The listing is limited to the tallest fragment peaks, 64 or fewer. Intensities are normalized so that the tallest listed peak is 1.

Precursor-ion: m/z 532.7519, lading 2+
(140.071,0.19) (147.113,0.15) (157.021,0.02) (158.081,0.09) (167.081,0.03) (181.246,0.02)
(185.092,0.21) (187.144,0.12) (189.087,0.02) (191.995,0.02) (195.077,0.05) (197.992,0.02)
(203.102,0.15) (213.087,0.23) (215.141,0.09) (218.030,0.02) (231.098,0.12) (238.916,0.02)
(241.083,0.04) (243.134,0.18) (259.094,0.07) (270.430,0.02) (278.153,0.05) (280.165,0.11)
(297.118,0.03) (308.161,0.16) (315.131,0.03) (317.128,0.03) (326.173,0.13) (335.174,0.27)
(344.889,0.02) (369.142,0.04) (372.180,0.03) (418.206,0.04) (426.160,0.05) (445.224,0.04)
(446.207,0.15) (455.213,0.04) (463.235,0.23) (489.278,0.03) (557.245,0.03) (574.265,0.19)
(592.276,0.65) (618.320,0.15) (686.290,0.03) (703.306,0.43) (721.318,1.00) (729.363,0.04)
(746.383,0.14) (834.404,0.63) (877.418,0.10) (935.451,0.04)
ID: ETLEEQGMK - confident
Mods: none
Molecular formula: C43H73N11O18S
Precursor mass error: +3.4 ppm
Matched intensity: 75%
Bonds covered: 8 of 8
Measured neutral mass: 1063.489 Da
Order not fixed by the main ion series: none
Fragment annotation:
y1 147.113
TL-CO internal 187.144
a2 203.102
b2-H2O 213.087
TL internal 215.141
b2 231.098
EE-H2O internal 241.083
LE internal 243.134
EE internal 259.094
y2 278.153
EQG-H2O internal 297.118
EQG internal 315.131
QGM internal 317.128
b3-H2O 326.173
y3 335.174
LEE internal 372.180
y4-H2O 445.224
y4-NH3 446.207
b4-H2O 455.213
y4 463.235
y5-H2O 574.265
y5 592.276
y6-H2O 703.306
y6 721.318
y7 834.404
y8 935.451
Likely co-fragmented peptide: STMQELNSR (2+), giving b2 189.087, y4 489.278, y5 618.320, y6 746.383, y7 877.418

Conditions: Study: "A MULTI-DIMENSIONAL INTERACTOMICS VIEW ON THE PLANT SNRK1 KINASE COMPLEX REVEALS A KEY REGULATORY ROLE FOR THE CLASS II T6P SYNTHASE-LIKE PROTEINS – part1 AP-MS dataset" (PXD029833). Sample species: Arabidopsis thaliana. Cleaved with trypsin.